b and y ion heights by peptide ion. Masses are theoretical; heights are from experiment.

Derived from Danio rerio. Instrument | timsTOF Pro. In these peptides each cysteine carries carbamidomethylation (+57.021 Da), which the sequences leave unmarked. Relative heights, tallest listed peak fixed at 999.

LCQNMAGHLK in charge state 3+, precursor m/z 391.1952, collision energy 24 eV
<pre>
260.197, 307 (y2);
274.122, 250 (b2);
397.256, 357 (y3);
402.181, 606 (b3);
454.277, 714 (y4);
513.236, 264 (b9^2);
516.224, 999 (b4);
525.314, 871 (y5);
529.747, 400 (y9^2);
647.264, 663 (b5);
656.355, 257 (y6);
770.398, 314 (y7)
</pre>

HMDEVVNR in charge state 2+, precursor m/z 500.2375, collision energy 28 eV
<pre>
269.107, 322 (b2);
289.162, 110 (y2);
384.134, 117 (b3);
388.230, 202 (y3);
487.299, 351 (y4);
513.176, 168 (b4);
612.245, 175 (b5);
616.341, 270 (y5);
711.313, 49 (b6);
731.368, 999 (y6);
825.356, 78 (b7);
862.409, 806 (y7)
</pre>

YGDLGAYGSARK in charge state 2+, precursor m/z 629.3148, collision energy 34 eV
<pre>
336.119, 933 (b3);
374.251, 335 (y3);
449.203, 198 (b4);
461.283, 306 (y4);
506.225, 302 (b5);
518.305, 999 (y5);
577.262, 339 (b6);
681.368, 971 (y6);
740.325, 52 (b7);
752.405, 561 (y7);
809.426, 650 (y8);
884.378, 221 (b9);
922.510, 141 (y9);
1037.537, 113 (y10);
1094.559, 240 (y11)
</pre>

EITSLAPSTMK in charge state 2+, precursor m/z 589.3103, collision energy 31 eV
<pre>
243.134, 76 (b2);
278.153, 79 (y2);
344.182, 47 (b3);
379.201, 184 (y3);
431.214, 31 (b4);
466.233, 56 (y4);
544.298, 32 (b5);
563.286, 999 (y5);
615.335, 23 (b6);
634.323, 678 (y6);
712.388, 13 (b7);
747.407, 291 (y7);
799.420, 20 (b8);
834.439, 423 (y8);
900.467, 14 (b9);
935.487, 525 (y9);
1031.508, 5 (b10);
1048.571, 7 (y10)
</pre>

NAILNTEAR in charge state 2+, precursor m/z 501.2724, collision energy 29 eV
<pre>
246.156, 297 (y2);
299.171, 734 (b3);
375.199, 362 (y3);
412.255, 209 (b4);
476.246, 218 (y4);
590.289, 758 (y5);
703.373, 999 (y6);
756.389, 46 (b7);
816.457, 859 (y7);
887.495, 42 (y8)
</pre>

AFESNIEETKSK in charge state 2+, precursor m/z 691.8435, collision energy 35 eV
<pre>
219.113, 133 (b2);
234.145, 110 (y2);
348.155, 252 (b3);
362.240, 220 (y3);
435.187, 160 (b4);
463.287, 249 (y4);
549.230, 232 (b5);
592.330, 335 (y5);
662.314, 204 (b6);
721.373, 999 (y6);
791.357, 44 (b7);
834.457, 353 (y7);
920.400, 67 (b8);
948.500, 359 (y8);
1021.447, 32 (b9);
1035.532, 591 (y9);
1149.542, 83 (b10);
1164.574, 378 (y10);
1236.574, 70 (b11);
1311.643, 15 (y11)
</pre>

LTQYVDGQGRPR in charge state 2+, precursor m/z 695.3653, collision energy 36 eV
<pre>
272.172, 444 (y2);
343.198, 699 (b3);
428.273, 644 (y3);
485.294, 166 (y4);
506.261, 633 (b4);
605.329, 266 (b5);
613.353, 255 (y5);
670.374, 733 (y6);
720.356, 477 (b6);
785.401, 999 (y7);
884.470, 366 (y8);
905.436, 555 (b8);
1047.533, 555 (y9);
1118.559, 266 (b10)
</pre>

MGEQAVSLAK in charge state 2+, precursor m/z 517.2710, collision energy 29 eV
<pre>
318.112, 333 (b3);
331.234, 302 (y3);
418.266, 983 (y4);
517.208, 194 (b5);
517.334, 999 (y5);
588.372, 728 (y6);
616.276, 70 (b6);
703.308, 163 (b7);
716.430, 426 (y7);
816.392, 163 (b8);
845.473, 201 (y8);
902.494, 914 (y9)
</pre>

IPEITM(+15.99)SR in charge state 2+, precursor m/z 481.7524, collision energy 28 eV
<pre>
340.187, 198 (b3);
409.186, 262 (y3);
453.271, 51 (b4);
510.234, 424 (y4);
623.318, 815 (y5);
752.361, 999 (y6);
849.413, 318 (y7)
</pre>

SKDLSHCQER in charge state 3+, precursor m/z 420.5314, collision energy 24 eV
<pre>
304.162, 205 (y2);
331.161, 92 (b3);
365.158, 468 (y5^2);
408.674, 184 (y6^2);
414.687, 177 (b7^2);
432.220, 347 (y3);
465.217, 609 (y7^2);
522.730, 999 (y8^2);
531.277, 276 (b5);
586.777, 376 (y9^2);
592.251, 957 (y4);
729.310, 453 (y5);
816.342, 666 (y6);
929.426, 184 (y7)
</pre>

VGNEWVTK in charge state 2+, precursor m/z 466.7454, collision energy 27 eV
<pre>
248.160, 330 (y2);
271.140, 143 (b3);
347.229, 368 (y3);
400.183, 143 (b4);
533.308, 346 (y4);
586.262, 308 (b5);
662.351, 488 (y5);
685.330, 263 (b6);
776.394, 481 (y6);
786.378, 315 (b7);
833.415, 999 (y7)
</pre>

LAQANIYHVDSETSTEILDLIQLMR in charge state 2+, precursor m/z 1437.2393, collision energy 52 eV
<pre>
306.159, 266 (y2);
384.224, 222 (b4);
419.243, 910 (y3);
498.267, 999 (b5);
547.302, 799 (y4);
611.351, 755 (b6);
660.386, 777 (y5);
773.470, 266 (y6);
774.414, 266 (b7);
888.497, 910 (y7);
911.473, 488 (b8);
1001.581, 466 (y8);
1010.542, 533 (b9);
1114.665, 533 (y9);
1125.569, 466 (b10);
1532.835, 511 (y13)
</pre>